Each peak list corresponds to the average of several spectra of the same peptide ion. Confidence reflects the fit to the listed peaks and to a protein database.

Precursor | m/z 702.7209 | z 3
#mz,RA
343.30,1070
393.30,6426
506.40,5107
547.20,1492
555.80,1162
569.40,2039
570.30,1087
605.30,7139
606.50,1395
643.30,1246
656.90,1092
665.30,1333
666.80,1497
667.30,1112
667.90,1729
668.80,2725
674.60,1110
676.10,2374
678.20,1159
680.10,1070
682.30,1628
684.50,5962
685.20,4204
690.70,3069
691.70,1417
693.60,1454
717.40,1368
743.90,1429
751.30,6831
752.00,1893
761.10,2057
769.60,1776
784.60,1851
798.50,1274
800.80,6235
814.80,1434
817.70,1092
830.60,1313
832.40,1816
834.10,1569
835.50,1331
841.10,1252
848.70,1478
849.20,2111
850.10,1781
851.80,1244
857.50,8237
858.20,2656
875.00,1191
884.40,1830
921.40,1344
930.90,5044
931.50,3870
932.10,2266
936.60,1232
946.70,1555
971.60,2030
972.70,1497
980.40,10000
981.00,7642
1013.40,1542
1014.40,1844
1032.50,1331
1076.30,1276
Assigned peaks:
393.30  y(3) +FVK
506.40  y(4) +I
605.30  y(5) +V
832.40  y(7) +QV
946.70  y(8) +N
668.80  y(11)++ +LEF
769.60  y(13)++ +DS
343.30  b(3) +IND
569.40  b(5) +LL
684.50  b(6) +D
884.40  b(8) +SL
751.30  b(13)++
800.80  b(14)++ +V
857.50  b(15)++ +I
930.90  b(16)++ +F
980.40  b(17)++ +V
Suggested sequence: INDLLDSLEFNQVVIFVK (confidence 0.99)
Mods: none
Share of listed intensity explained: 47%
Species: Schizosaccharomyces pombe

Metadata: Organism(s): Schizosaccharomyces pombe. Fragmentation was carried out by CID. The fragment scans are low resolution (about ±0.5 m/z).